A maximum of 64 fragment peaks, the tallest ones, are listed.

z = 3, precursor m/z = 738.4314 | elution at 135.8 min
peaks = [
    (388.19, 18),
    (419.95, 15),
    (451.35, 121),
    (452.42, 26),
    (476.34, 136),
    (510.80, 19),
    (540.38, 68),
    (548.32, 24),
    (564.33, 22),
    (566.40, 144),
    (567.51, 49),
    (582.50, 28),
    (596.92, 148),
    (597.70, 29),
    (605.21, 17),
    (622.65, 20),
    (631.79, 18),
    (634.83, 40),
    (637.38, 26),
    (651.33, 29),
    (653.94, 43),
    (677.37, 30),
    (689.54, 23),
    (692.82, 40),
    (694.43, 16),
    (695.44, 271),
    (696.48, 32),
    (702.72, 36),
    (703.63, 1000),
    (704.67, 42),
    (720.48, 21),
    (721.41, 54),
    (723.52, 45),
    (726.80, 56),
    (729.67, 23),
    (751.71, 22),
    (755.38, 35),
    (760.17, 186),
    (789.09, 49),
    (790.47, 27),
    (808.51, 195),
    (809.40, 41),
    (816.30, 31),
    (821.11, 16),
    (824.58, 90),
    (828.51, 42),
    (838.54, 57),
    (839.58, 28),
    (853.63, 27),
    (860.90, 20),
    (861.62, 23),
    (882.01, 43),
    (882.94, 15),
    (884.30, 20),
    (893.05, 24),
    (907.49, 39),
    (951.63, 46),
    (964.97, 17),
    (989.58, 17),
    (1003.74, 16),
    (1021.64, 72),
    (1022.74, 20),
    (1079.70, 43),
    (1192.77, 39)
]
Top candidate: [+304.2071]-ALDYALQINVIEDK[+304.2071]
Estimated probability: 99%
Molecular formula: C88[13C]14H167N19[15N]4O30 | Calculated monoisotopic mass: 2212.2600 Da | Precursor mass error: +5.6 ppm | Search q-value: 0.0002 | Stretches of unproven order: A1-A5
Peak identities: 451.35 [y1], 452.42 [y1 M+1], 476.34 [b6++], 540.38 [b7++], 566.40 [y2], 567.51 [y2 M+1], 596.92 [b8++], 653.94 [b9++], 695.44 [y3], 696.48 [y3 M+1], 703.63 [b10++], 760.17 [b11++], 790.47 [y4-H2O], 808.51 [y4], 809.40 [y4 M+1], 824.58 [b12++], 838.54 [b5], 839.58 [b5 M+1], 882.01 [b13++], 907.49 [y5], 951.63 [b6], 1021.64 [y6], 1022.74 [y6 M+1], 1079.70 [b7], 1192.77 [b8]

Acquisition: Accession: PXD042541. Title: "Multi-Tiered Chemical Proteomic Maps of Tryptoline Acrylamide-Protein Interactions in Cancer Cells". The sample under study is from Homo sapiens. Conditions of this sample: strain: Ramos; material: cells. Proteolytic enzyme: trypsin. Fragmentation technique: CID. Fragment m/z values are accurate only to about 0.5.